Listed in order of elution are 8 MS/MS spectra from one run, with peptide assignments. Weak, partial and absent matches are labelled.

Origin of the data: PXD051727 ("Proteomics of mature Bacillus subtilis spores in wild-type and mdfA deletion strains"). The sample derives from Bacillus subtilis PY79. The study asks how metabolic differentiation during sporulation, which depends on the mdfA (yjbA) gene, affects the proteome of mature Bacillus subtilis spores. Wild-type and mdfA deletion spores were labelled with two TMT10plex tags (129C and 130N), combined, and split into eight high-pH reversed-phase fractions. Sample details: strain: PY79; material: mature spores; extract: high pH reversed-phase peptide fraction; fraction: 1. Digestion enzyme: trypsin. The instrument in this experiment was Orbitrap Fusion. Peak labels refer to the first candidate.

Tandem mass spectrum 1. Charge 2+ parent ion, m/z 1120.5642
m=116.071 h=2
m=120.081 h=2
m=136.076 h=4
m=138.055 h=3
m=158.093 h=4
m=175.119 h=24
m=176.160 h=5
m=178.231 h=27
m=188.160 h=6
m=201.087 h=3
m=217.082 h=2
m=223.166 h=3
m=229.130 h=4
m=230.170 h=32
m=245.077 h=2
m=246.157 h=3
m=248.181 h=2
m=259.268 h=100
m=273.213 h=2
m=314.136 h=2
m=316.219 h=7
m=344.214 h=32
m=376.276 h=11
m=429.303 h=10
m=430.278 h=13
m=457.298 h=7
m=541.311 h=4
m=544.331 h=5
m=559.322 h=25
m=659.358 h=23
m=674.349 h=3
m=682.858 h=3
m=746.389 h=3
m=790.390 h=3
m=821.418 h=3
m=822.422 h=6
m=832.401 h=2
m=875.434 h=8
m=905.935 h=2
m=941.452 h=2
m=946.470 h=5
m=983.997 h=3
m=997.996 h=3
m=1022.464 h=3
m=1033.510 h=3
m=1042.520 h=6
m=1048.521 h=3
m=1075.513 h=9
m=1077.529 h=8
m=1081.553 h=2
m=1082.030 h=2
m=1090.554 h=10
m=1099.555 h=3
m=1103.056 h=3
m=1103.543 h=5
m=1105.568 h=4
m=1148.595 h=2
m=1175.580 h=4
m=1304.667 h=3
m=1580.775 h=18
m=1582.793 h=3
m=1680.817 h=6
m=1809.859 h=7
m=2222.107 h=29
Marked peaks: y(1) +R at 175.119 | y(2) +A at 246.157 | y(4) +AI at 430.278 | y(5) +E at 559.322 | y(6) +D at 674.349 | y(7) +F at 821.418 | y(14)(2+) at 790.390 | b(1) +[TMT6plex]-N at 344.214 | b(2) +I at 457.298 | b(3) +S at 544.331 | b(4) +D at 659.358 | b(5) +S at 746.389 | b(6) +E at 875.434 | b(7) +A at 946.470 | b(8) +E at 1075.513 | y(1)-17 at 158.093 | y(2)-17 at 229.130 | y(5)-18 at 541.311 | a(1) at 316.219 | a(2) at 429.303 | immonium F at 120.081 | intact tag at 230.170 | y(7) M+1 at 822.422
Best match: [TMT6plex]-NISDSEAEVSRFDEAIAR via the M+2 peak (confidence 99%)
Modified residues: a TMT 6/10/11-plex tag on the N-terminus
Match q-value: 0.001

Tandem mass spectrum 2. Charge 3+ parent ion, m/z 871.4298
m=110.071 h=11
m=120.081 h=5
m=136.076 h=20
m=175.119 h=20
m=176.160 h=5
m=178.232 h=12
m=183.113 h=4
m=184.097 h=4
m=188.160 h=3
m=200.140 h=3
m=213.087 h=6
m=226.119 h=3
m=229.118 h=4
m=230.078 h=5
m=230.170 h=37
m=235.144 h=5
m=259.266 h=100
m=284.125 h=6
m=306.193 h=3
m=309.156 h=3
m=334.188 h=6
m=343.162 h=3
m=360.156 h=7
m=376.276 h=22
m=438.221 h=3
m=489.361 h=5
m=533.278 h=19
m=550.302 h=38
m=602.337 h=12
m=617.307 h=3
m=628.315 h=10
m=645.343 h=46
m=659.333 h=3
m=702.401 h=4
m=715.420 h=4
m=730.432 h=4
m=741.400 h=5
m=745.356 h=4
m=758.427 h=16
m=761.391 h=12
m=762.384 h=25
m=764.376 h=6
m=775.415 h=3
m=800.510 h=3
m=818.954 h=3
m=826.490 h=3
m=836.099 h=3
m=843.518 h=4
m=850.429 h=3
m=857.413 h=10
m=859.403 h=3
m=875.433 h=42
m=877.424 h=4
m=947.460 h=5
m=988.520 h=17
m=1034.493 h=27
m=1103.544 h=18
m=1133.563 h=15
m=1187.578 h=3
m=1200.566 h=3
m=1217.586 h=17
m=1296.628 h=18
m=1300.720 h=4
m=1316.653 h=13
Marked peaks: y(1) +R at 175.119 | y(4) +FVE at 550.302 | y(6) +PD at 762.384 | y(8) +AN at 947.460 | y(9) +S at 1034.493 | y(10) +V at 1133.563 | y(11) +Y at 1296.628 | b(3) +[TMT6plex]-STD at 533.278 | b(4) +K[Succinyl] at 761.391 | b(5) +N at 875.433 | b(5)(2+) at 438.221 | b(6) +I at 988.520 | b(7) +D at 1103.544 | b(8) +N at 1217.586 | b(9) +V at 1316.653 | y(6)-17 at 745.356 | y(7)-17 at 859.403 | b(8)-17 at 1200.566 | int(PD) at 213.087 | int(ID) at 229.118 | int(DN) at 230.078 | int(K[Succinyl]N) at 343.162 | int(PDF) at 360.156 | immonium F at 120.081 | immonium Y at 136.076 | intact tag at 230.170
Best match: [TMT6plex]-STDK[Succinyl]NIDNVYVSANPDFVER (confidence 90%)
Modified residues: a TMT 6/10/11-plex tag on the N-terminus and succinylation on K4
Precursor error: +2.7 ppm
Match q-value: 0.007

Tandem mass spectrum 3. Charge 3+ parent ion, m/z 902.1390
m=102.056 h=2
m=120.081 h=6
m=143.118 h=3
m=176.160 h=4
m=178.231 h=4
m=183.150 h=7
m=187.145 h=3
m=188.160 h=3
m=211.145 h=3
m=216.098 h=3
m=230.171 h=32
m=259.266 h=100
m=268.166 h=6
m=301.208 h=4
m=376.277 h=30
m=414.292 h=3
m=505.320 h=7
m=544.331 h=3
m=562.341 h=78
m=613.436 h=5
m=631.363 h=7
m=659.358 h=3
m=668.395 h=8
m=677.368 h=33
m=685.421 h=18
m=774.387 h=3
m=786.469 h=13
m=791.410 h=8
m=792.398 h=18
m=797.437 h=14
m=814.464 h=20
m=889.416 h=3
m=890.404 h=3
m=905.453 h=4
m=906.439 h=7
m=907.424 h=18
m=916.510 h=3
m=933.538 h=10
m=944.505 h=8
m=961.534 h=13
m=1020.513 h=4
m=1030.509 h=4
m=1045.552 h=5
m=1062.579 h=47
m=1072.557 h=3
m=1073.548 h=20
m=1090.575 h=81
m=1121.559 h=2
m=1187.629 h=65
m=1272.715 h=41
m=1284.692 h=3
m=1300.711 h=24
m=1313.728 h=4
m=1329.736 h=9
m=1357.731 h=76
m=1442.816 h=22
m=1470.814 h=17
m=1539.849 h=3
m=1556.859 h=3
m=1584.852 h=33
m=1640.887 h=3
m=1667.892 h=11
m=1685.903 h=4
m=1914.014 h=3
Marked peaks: y(1) +K[TMT6plex] at 376.277 | y(2) +E at 505.320 | y(3) +G at 562.341 | y(4) +N[Deamidated] at 677.368 | y(5) +N at 791.410 | y(6) +N[Deamidated] at 906.439 | b(1) +[TMT6plex]-A at 301.208 | b(2) +I at 414.292 | b(4) +RD at 685.421 | b(5) +E at 814.464 | b(6) +F at 961.534 | b(7) +E at 1090.575 | b(8) +P at 1187.629 | b(9) +I at 1300.711 | b(10) +G at 1357.731 | b(11) +L at 1470.814 | b(12) +N at 1584.852 | b(13) +T at 1685.903 | b(15) +LN[Deamidated] at 1914.014 | y(3)-18 at 544.331 | y(4)-18 at 659.358 | y(5)-17 at 774.387 | y(6)-17 at 889.416 | b(4)-17 at 668.395 | b(5)-17 at 797.437 | b(6)-17 at 944.505 | b(7)-18 at 1072.557 | b(7)-17 at 1073.548 | b(13)-18 at 1667.892 | a(5) at 786.469 | a(6) at 933.538 | a(7) at 1062.579 | a(9) at 1272.715 | a(10) at 1329.736 | a(11) at 1442.816 | a(12) at 1556.859 | int(PI-28) at 183.150 | int(PI) at 211.145 | int(NT) at 216.098 | int(PIG) at 268.166 | immonium E at 102.056 | immonium F at 120.081 | intact tag at 230.171
Best match: [TMT6plex]-AIRDEFEPIGLNTLN[Deamidated]NN[Deamidated]GEK[TMT6plex] (confidence 70%); alternatively [TMT6plex]-AIRDEFEPIGLNTLNN[Deamidated]N[Deamidated]GEK[TMT6plex] (confidence 30%)

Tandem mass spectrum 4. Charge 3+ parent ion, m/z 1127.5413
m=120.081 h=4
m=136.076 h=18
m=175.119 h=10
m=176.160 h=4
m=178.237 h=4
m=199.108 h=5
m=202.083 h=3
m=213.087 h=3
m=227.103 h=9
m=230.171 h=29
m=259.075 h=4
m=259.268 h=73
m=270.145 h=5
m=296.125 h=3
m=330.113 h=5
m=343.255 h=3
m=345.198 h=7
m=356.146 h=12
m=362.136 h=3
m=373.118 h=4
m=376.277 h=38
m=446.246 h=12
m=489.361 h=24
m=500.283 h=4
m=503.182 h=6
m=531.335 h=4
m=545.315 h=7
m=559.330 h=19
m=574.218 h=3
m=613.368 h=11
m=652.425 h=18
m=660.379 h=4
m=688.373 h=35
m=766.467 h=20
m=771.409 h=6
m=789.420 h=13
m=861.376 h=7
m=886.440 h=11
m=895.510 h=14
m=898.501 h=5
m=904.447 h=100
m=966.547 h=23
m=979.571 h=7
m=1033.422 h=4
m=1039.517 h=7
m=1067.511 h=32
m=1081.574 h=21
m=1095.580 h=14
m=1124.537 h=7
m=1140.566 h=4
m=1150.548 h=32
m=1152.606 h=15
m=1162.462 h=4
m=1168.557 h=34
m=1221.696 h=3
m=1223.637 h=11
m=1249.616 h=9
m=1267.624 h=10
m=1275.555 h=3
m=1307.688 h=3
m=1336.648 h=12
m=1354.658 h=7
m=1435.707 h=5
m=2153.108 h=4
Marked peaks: y(1) +K[TMT6plex] at 376.277 | y(2) +L at 489.361 | y(3) +Y at 652.425 | y(4) +N at 766.467 | y(5) +E at 895.510 | y(6) +A at 966.547 | y(7) +D at 1081.574 | y(8) +A at 1152.606 | b(1) +[TMT6plex]-D at 345.198 | b(2) +T at 446.246 | b(3) +L at 559.330 | b(4) +E at 688.373 | b(5) +T at 789.420 | b(6) +D at 904.447 | b(7) +Y at 1067.511 | b(8) +T at 1168.557 | b(9) +V at 1267.624 | b(10) +S at 1354.658 | b(5)-18 at 771.409 | b(6)-18 at 886.440 | b(8)-18 at 1150.548 | b(9)-18 at 1249.616 | b(10)-18 at 1336.648 | b(11)-18 at 1435.707 | a(3) at 531.335 | a(4) at 660.379 | a(7) at 1039.517 | a(8) at 1140.566 | int(PE-28) at 199.108 | int(NS) at 202.083 | int(PE) at 227.103 | int(PEE) at 356.146 | int(PEEM[Oxidation]) at 503.182 | int(PEEM[Oxidation]A) at 574.218 | immonium Y at 136.076 | intact tag at 230.171
Best match: [TMT6plex]-DTLETDYTVSVNSPEEM[Oxidation]AADAENYLK[TMT6plex] via the M+1 peak (confidence 90%); alternatively [TMT6plex]-DTLETDYTVSVN[Deamidated]SPEEM[Oxidation]AADAENYLK[TMT6plex] (confidence 5%)
Modified residues: a TMT 6/10/11-plex tag on the N-terminus, oxidation on M17 and a TMT 6/10/11-plex tag on K26
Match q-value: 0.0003

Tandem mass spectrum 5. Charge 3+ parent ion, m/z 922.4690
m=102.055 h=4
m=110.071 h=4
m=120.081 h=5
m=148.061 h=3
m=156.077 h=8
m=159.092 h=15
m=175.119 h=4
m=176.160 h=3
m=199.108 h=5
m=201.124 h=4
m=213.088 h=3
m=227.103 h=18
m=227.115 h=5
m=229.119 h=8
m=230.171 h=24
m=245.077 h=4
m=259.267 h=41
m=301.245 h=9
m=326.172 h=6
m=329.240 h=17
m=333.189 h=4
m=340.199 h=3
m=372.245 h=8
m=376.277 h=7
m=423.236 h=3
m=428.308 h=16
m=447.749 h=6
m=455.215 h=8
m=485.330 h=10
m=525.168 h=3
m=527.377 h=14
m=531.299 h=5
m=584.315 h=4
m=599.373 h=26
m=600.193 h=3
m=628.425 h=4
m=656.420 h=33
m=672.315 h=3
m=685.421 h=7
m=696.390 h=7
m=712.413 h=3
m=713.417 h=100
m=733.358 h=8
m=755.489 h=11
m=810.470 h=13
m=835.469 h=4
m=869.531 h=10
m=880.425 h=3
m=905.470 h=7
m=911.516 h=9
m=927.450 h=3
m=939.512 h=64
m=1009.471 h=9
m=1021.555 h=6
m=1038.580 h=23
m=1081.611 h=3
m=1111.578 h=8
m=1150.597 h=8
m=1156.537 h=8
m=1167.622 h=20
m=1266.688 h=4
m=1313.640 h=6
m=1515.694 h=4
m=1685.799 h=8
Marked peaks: y(1) +H at 156.077 | y(2) +A at 227.115 | y(3) +L at 340.199 | y(6) +ANM[Oxidation] at 672.315 | b(2) +[TMT6plex]-AA at 372.245 | b(3) +L at 485.330 | b(4) +N at 599.373 | b(5) +N at 713.417 | b(6) +P at 810.470 | b(7) +E at 939.512 | b(8) +V at 1038.580 | b(9) +E at 1167.622 | b(10) +V at 1266.688 | y(4)-64 at 423.236 | b(5)-17 at 696.390 | b(8)-17 at 1021.555 | b(9)-17 at 1150.597 | a(5) at 685.421 | a(7) at 911.516 | int(PE-28) at 199.108 | int(EV-28) at 201.124 | int(PE) at 227.103 | int(EV) at 229.119 | int(PEV) at 326.172 | int(PEVE) at 455.215 | immonium E at 102.055 | immonium H at 110.071 | intact tag at 230.171
Best match: [TMT6plex]-AALNNPEVEVVAVNDLTDANM[Oxidation]LAH (confidence 99%)
Modified residues: a TMT 6/10/11-plex tag on the N-terminus and oxidation on M21
Precursor error: -1.9 ppm
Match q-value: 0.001

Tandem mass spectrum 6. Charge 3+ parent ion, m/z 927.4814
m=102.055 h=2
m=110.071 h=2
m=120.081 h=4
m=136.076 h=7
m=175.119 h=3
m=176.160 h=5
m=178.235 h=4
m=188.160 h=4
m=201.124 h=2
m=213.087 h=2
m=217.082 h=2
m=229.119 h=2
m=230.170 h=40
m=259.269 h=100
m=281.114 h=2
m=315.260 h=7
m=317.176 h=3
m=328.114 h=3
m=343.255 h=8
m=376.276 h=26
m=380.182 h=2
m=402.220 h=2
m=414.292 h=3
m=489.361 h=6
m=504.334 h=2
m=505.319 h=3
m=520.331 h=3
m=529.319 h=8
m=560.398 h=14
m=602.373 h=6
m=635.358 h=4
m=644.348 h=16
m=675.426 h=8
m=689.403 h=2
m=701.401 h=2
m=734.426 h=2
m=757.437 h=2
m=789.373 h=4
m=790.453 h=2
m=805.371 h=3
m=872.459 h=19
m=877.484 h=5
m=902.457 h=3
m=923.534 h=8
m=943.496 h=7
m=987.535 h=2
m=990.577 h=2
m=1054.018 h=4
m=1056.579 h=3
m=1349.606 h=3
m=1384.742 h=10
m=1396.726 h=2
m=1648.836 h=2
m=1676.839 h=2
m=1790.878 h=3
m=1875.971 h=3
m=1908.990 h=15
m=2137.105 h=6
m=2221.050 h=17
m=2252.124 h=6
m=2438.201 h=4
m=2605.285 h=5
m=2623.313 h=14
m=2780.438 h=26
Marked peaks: y(1) +K[TMT6plex] at 376.276 | y(2) +L at 489.361 | y(3) +A at 560.398 | y(4) +D at 675.426 | y(5) +D at 790.453 | y(6) +S at 877.484 | y(7) +L at 990.577 | y(10) +YEN at 1396.726 | y(15) at 1908.990 | y(17) +ID at 2137.105 | y(18) +D at 2252.124 | y(20) +AN[Deamidated] at 2438.201 | b(1) +[TMT6plex]-I at 343.255 | b(2) +A at 414.292 | b(3) +N[Deamidated] at 529.319 | b(4) +D at 644.348 | b(5) +I at 757.437 | b(6) +D at 872.459 | b(7) +A at 943.496 | b(8) +I at 1056.579 | b(10)(2+) +RG at 635.358 | b(11) +D at 1384.742 | b(13) +YE at 1676.839 | b(14) +N at 1790.878 | b(18) at 2221.050 | a(1) at 315.260 | a(13) at 1648.836 | prec at 2780.438 | int(LS) at 201.124 | int(DI) at 229.119 | immonium E at 102.055 | immonium Y at 136.076 | intact tag at 230.170
Best match: [TMT6plex]-IAN[Deamidated]DIDAIRGDYENLSDDALK[TMT6plex] (confidence 99%)
Modified residues: a TMT 6/10/11-plex tag on the N-terminus, deamidation on N3 and a TMT 6/10/11-plex tag on K21
Precursor error: -2.1 ppm
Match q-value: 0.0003

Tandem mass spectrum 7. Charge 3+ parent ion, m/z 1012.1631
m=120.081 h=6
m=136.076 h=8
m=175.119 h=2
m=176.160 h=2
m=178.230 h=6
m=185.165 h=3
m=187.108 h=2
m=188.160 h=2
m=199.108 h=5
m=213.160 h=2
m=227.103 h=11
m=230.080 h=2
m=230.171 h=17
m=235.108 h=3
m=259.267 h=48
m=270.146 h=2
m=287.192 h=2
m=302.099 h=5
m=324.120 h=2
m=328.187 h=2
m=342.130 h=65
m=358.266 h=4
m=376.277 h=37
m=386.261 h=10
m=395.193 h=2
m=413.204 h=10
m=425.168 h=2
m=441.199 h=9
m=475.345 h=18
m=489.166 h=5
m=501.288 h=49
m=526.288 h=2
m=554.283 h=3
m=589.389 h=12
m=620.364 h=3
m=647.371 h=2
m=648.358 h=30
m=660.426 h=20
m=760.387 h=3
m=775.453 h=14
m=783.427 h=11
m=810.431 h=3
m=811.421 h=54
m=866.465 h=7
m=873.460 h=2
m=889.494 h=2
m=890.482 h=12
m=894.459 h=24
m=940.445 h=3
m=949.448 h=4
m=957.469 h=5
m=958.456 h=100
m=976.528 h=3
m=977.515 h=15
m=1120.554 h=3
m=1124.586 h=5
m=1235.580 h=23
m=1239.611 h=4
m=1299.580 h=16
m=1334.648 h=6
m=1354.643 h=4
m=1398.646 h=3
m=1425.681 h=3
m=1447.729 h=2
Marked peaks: y(1) +K[TMT6plex] at 376.277 | y(2) +V at 475.345 | y(3) +N at 589.389 | y(4) +A at 660.426 | y(5) +D at 775.453 | y(6) +N at 889.494 | y(7) +S at 976.528 | b(1) +[TMT6plex]-G at 287.192 | b(2) +V at 386.261 | b(3) +N[Deamidated] at 501.288 | b(4) +F at 648.358 | b(5) +Y at 811.421 | b(6) +M[Oxidation] at 958.456 | b(9) +PED at 1299.580 | b(10) +V at 1398.646 | b(6)-64 at 894.459 | b(6)-18 at 940.445 | b(8)-64 at 1120.554 | b(9)-64 at 1235.580 | b(10)-64 at 1334.648 | b(11)-64 at 1447.729 | a(2) at 358.266 | a(4) at 620.364 | a(5) at 783.427 | int(VL-28) at 185.165 | int(PE-28) at 199.108 | int(VL) at 213.160 | int(PE) at 227.103 | int(FS) at 235.108 | int(ADD) at 302.099 | int(PED-18) at 324.120 | int(DVL) at 328.187 | int(PED) at 342.130 | int(PEDV) at 441.199 | int(M[Oxidation]PED) at 489.166 | int(PEDVL) at 554.283 | immonium F at 120.081 | immonium Y at 136.076 | intact tag at 230.171
Best match: [TMT6plex]-GVN[Deamidated]FYM[Oxidation]PEDVLVADDFSNDANVK[TMT6plex] (confidence 99%)
Modified residues: a TMT 6/10/11-plex tag on the N-terminus, deamidation on N3, oxidation on M6 and a TMT 6/10/11-plex tag on K23
Precursor error: -0.3 ppm
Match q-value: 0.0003

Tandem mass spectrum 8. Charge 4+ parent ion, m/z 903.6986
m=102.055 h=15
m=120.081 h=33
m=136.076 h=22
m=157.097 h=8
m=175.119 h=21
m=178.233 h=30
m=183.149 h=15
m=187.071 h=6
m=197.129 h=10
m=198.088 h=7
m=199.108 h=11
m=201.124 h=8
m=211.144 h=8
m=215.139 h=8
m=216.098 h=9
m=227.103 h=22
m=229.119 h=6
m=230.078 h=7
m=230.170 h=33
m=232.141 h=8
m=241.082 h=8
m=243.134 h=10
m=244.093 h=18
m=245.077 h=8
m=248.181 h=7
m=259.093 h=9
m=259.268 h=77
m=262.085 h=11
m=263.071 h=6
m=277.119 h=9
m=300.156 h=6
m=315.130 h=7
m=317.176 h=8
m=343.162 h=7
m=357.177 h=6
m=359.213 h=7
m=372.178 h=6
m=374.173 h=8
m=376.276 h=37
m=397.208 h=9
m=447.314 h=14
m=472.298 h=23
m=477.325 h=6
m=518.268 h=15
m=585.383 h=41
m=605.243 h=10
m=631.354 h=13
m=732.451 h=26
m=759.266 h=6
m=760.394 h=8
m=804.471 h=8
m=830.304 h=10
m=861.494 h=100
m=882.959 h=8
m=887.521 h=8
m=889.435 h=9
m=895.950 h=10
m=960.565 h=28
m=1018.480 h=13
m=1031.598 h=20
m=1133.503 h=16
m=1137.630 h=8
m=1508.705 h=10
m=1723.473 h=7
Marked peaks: y(1) +R at 175.119 | y(4) +TQN at 518.268 | y(5) +L at 631.354 | y(6) +E at 760.394 | y(7) +E at 889.435 | y(8) +E at 1018.480 | y(9) +D at 1133.503 | b(1) +[TMT6plex]-E at 359.213 | b(2) +L at 472.298 | b(3) +L at 585.383 | b(4) +F at 732.451 | b(5) +E at 861.494 | b(6) +V at 960.565 | b(7) +A at 1031.598 | int(PL-28) at 183.149 | int(LT-18) at 197.129 | int(NT-18) at 198.088 | int(TP) at 199.108 | int(EV-28) at 201.124 | int(PL) at 211.144 | int(LT) at 215.139 | int(NT) at 216.098 | int(PE) at 227.103 | int(EV) at 229.119 | int(EE-18) at 241.082 | int(LE) at 243.134 | int(EN) at 244.093 | int(DE) at 245.077 | int(EE) at 259.093 | int(FE) at 277.119 | int(EVA) at 300.156 | int(LEN) at 357.177 | int(EEL) at 372.178 | int(PEF) at 374.173 | immonium E at 102.055 | immonium F at 120.081 | immonium Y at 136.076 | intact tag at 230.170
Best match: [TMT6plex]-ELLFEVANQLENTPEFPLYDEEELTQNR via the M+2 peak (confidence 45%); alternatively [TMT6plex]-ELLFEVANQLEN[Deamidated]TPEFPLYDEEELTQNR via the M+1 peak (confidence 30%); alternatively [TMT6plex]-ELLFEVAN[Deamidated]QLENTPEFPLYDEEELTQNR via the M+1 peak (confidence 20%); alternatively [TMT6plex]-ELLFEVANQ[Deamidated]LENTPEFPLYDEEELTQNR via the M+1 peak (confidence 5%)